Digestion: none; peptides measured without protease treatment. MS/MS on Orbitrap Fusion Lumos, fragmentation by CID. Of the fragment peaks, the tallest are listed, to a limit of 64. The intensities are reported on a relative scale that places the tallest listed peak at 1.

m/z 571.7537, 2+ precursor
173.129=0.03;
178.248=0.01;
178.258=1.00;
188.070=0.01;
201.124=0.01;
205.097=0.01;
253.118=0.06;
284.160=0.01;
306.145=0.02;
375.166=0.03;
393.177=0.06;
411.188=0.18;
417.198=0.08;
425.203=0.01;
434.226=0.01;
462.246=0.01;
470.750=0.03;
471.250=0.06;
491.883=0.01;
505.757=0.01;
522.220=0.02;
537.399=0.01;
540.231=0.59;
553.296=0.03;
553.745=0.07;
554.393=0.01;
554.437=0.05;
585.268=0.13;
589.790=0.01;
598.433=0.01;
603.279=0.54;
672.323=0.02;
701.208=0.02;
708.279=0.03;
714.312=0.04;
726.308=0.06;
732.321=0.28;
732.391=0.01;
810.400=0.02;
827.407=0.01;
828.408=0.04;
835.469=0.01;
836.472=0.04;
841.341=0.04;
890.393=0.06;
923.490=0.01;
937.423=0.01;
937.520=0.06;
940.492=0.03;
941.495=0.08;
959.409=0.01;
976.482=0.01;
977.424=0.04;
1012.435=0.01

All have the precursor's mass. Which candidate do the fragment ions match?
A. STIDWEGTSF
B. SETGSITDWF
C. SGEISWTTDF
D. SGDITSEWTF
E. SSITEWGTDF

Option A, STIDWEGTSF.

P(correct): 0.99
Assigned peaks: y2 253.118; b3-H2O 284.160; y4-H2O 393.177; y4 411.188; b4 417.198; y5-H2O 522.220; y5 540.231; b5-H2O 585.268; b5 603.279; b6-H2O 714.312; y6 726.308; b6 732.321; y7 841.341; b8 890.393; b9-H2O 959.409; b9 977.424